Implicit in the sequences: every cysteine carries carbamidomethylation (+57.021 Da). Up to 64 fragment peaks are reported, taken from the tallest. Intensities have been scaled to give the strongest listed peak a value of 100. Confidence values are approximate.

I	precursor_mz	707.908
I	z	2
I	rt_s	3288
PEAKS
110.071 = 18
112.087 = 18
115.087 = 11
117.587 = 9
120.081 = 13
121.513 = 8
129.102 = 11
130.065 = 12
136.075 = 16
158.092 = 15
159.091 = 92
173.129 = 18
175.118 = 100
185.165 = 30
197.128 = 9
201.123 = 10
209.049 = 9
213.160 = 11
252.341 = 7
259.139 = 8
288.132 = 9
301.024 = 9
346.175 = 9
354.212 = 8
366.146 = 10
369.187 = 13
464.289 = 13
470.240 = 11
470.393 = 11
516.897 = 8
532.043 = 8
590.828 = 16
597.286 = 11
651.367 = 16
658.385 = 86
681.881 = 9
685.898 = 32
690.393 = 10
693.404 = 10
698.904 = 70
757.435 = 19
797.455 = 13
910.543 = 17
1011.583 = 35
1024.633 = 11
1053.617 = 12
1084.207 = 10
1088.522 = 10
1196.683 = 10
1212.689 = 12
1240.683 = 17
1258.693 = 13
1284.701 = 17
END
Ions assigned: 112.087: immonium R-NH3, 158.092: y1-NH3, 159.091: immonium W, 173.129: a2, 175.118: y1, 197.128: PV internal, 201.123: b2, 259.139: y2-NH3, 288.132: WT internal, 346.175: y3-NH3, 369.187: b3-H2O, 464.289: y8 2+, 470.240: b4-H2O, 651.367: y11 2+, 658.385: y6, 698.904: precursor-H2O 2+, 757.435: b6, 797.455: y7-NH3, 910.543: y8-NH3, 1011.583: y9-NH3, 1196.683: y10-H2O, 1284.701: y11-NH3
Top candidate: ISWTLRPVVSTR 90%
Modifications: none | Intensity explained: 62% | Backbone bonds with an ion: 5 of 11 | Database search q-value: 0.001 | Taxon: Nitrospira moscoviensis | Precursor neutral mass: 1413.801 Da

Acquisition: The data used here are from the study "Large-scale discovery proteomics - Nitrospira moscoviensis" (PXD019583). Material from Nitrospira moscoviensis was analysed. Conditions of this sample: run type: fraction series; strain: M-1; genome: NZ_CP011801.1; material: cells; medium: NOB mineral salts medium with nitrite; setting: membrane bioreactor, steady state; extract: soluble protein fraction, high pH reversed-phase fractionated; fraction: high pH fraction 8. Protein cleavage by trypsin. The peptides were measured on Q Exactive.